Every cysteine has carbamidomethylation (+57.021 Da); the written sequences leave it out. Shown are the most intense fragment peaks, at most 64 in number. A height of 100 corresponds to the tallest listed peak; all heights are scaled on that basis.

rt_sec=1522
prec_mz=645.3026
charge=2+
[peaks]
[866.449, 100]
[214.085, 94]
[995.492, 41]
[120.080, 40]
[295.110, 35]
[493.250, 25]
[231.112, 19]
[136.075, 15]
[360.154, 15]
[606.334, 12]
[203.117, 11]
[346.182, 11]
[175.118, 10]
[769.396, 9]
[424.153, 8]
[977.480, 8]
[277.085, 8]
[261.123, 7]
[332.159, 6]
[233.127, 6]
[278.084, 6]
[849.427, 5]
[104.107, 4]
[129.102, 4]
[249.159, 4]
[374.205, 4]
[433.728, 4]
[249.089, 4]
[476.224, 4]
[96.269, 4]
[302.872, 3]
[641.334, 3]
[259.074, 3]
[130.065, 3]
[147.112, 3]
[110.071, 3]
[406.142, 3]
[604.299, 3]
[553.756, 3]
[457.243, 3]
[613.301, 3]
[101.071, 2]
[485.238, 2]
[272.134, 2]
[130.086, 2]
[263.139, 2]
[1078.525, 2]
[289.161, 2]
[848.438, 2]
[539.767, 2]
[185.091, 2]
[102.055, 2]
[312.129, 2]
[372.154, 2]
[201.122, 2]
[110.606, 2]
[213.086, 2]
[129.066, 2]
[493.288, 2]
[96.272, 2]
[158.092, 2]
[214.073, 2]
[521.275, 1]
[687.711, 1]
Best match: FM(+15.99)EPYIFGNR [99%]
Modified residues: oxidation on M2
Theoretical neutral mass: 1288.5910 Da
Mass error: -0.3 ppm
Bonds covered: 8 of 9
From protein: Small ribosomal subunit protein uS2m (Mrps2, Q924T2)
Protein positions: 98-107
Protein's organism: Mus musculus
Measured neutral mass: 1288.591 Da
Assigned peaks:
866.449,y7
995.492,y8
120.080,Imm-F
295.110,b2
493.250,y4
231.112,b2-CH4SO
136.075,Imm-Y
360.154,b3-CH4SO
606.334,y5
346.182,y3
175.118,y1
769.396,y6
424.153,b3
977.480,y8-H2O
277.085,internal M(+15.99)E
261.123,internal PY
233.127,internal PY-CO
849.427,y7-NH3
374.205,internal PYI
433.728,y7^2
249.089,internal M(+15.99)E-CO
476.224,y4-NH3
259.074,internal M(+15.99)E-H2O
406.142,b3-H2O
613.301,parent-CH4SO^2
272.134,y2-NH3
1078.525,y9-CH4SO
289.161,y2
102.055,Imm-E
158.092,y1-NH3
521.275,internal PYIF

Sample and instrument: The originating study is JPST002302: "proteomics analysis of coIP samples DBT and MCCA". The specimen is from Mus musculus. Experimental condition: genotype: wild type; treatment: anti-MCCA antibody pull-down. Digested with trypsin. Spectra were recorded on Q Exactive using HCD fragmentation.